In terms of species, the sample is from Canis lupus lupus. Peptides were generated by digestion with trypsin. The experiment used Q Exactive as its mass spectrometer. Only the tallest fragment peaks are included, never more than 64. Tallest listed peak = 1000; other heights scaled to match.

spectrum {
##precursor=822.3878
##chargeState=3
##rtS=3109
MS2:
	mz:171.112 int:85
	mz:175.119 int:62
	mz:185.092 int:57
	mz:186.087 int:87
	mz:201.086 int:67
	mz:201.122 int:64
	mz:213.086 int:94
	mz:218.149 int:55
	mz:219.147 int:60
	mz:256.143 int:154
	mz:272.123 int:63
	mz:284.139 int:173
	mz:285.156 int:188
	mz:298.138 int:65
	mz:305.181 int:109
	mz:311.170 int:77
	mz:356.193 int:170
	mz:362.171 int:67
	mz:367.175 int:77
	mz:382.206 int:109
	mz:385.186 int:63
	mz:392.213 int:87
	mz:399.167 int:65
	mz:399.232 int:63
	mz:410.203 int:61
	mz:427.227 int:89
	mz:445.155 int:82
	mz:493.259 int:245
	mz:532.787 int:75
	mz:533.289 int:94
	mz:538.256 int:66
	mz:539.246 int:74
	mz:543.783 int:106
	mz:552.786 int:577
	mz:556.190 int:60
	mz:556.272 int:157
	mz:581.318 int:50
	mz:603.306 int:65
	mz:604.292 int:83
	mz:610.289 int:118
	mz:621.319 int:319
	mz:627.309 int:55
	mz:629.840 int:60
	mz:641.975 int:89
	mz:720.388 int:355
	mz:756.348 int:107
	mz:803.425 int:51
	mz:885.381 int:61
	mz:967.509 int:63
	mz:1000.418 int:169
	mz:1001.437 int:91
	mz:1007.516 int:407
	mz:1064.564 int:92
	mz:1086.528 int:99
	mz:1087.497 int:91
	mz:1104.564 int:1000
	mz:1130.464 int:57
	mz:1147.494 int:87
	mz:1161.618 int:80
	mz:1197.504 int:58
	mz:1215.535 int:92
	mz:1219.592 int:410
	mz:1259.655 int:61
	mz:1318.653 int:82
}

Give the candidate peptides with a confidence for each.
1) GLNAAEAEEDFVDPWTVQTSSAK [very strong, 99%]

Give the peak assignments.
ion	m/z
b2	171.112
DP-CO internal	185.092
NA internal	186.087
AE internal	201.086
y2-NH3	201.122
DP internal	213.086
y2	218.149
PW-CO internal	256.143
AAE internal	272.123
PW internal	284.139
b3	285.156
y3	305.181
b4	356.193
DFV internal	362.171
PWT-H2O internal	367.175
PWT internal	385.186
y4	392.213
DPW internal	399.167
a5	399.232
b5-NH3	410.203
b5	427.227
AEED internal	445.155
y5	493.259
b6-H2O	538.256
b6-NH3	539.246
y10-H2O++	543.783
y10++	552.786
b6	556.272
y6-H2O	603.306
y6-NH3	604.292
y6	621.319
b7	627.309
y7	720.388
b8	756.348
y8-H2O	803.425
b9	885.381
b10	1000.418
y9	1007.516
y10	1104.564
b11-NH3	1130.464
b11	1147.494
y11	1219.592
y12	1318.653

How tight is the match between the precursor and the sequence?
Using the theoretical m/z of 822.3871, one obtains an error of +0.9 ppm.

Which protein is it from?
Tryptophan--tRNA ligase, cytoplasmic (WARS1, A0A8C0MJL8), residues 79 to 101.

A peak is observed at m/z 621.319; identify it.
Ion: y6. m/z: 621.319. Corresponds to the last 6 residues (QTSSAK), charge 1+.

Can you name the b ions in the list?
b2, b3, b4, b5, b6, b7, b8, b9, b10 and b11.